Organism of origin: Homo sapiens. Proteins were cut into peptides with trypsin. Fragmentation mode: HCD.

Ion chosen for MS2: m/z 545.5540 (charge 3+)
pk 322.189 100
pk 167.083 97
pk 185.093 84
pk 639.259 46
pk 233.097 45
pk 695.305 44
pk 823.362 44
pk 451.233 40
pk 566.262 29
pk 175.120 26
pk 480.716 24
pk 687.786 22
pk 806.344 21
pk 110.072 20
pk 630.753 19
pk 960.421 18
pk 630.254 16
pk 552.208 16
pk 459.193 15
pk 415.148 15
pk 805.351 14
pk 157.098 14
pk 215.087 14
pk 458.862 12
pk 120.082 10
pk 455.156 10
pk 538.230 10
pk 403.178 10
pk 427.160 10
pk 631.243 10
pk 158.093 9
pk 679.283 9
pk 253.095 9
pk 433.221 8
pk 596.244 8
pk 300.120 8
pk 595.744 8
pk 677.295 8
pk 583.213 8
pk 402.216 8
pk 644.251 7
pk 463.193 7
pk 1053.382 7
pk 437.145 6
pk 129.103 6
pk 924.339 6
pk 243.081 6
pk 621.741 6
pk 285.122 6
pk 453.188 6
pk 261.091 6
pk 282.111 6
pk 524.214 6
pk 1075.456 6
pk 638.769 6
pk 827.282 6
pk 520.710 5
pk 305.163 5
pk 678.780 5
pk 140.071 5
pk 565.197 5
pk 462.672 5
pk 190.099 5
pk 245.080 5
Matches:
  EMPSDN(+0.98)HQEDEFR, very high, 99%
Modifications: deamidation on N6
Elemental formula: C66H95N19O28S
Share of listed intensity explained: 85%
Species: Homo sapiens
Observed mass: 1633.640 Da
Fragment matches: 110.072 -> immonium H; 120.082 -> immonium F; 157.098 -> internal PS-CO; 158.093 -> y1-NH3; 167.083 -> internal PS-H2O; 175.120 -> y1; 185.093 -> internal PS; 233.097 -> a2; 243.081 -> b2-H2O; 245.080 -> internal ED; 253.095 -> internal N(+0.98)H; 261.091 -> b2; 282.111 -> internal PSD-H2O; 300.120 -> internal PSD; 305.163 -> y2-NH3; 322.189 -> y2; 403.178 -> y6-H2O(2+); 415.148 -> internal PSDN(+0.98); 433.221 -> y3-H2O; 451.233 -> y3; 455.156 -> internal SDN(+0.98)H; 458.862 -> y11(3+); 459.193 -> y11(3+) isotope; 480.716 -> y7(2+); 538.230 -> y8(2+); 552.208 -> internal PSDN(+0.98)H; 566.262 -> y4; 595.744 -> y9(2+); 596.244 -> y9(2+) isotope; 630.254 -> y10-H2O(2+); 630.753 -> y10-NH3(2+); 639.259 -> y10(2+); 677.295 -> y5-H2O; 678.780 -> y11-H2O(2+); 687.786 -> y11(2+); 695.305 -> y5; 805.351 -> y6-H2O; 806.344 -> y6-NH3; 823.362 -> y6; 960.421 -> y7; 1075.456 -> y8